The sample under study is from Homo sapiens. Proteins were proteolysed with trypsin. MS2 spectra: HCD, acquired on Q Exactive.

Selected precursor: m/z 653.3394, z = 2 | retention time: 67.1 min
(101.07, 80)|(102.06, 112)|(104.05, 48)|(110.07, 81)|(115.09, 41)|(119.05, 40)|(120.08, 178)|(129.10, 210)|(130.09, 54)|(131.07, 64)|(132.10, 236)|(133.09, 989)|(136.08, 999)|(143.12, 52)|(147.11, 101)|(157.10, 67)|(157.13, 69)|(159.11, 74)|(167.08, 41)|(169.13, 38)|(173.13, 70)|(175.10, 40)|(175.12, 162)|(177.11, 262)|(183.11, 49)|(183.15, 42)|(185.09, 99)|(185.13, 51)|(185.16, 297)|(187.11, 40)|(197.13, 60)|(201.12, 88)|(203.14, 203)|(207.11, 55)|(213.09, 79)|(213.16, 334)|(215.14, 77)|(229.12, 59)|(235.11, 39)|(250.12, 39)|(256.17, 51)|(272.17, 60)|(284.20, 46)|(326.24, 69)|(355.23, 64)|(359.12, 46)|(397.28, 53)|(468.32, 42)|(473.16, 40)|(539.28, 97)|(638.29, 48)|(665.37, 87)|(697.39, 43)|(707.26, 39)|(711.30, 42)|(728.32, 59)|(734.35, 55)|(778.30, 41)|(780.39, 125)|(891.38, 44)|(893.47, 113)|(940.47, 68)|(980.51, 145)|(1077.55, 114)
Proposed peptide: IDPSLDTFLER
Confidence: very strong, 99%
Modified residues: none; Calculated mass: 1304.6612 Da; Precursor error: +2.3 ppm; Matched intensity: 17%; Bond coverage: 6 of 10; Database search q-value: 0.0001; Organism: Homo sapiens; Observed mass: 1304.664 Da; Order taken from the database: I1-D2, T7-E10
Peak assignments: 102.06 (imm E) | 120.08 (imm F) | 175.12 (y1) | 201.12 (a2) | 229.12 (b2) | 539.28 (y9^2) | 665.37 (y5) | 780.39 (y6) | 893.47 (y7) | 980.51 (y8) | 1077.55 (y9)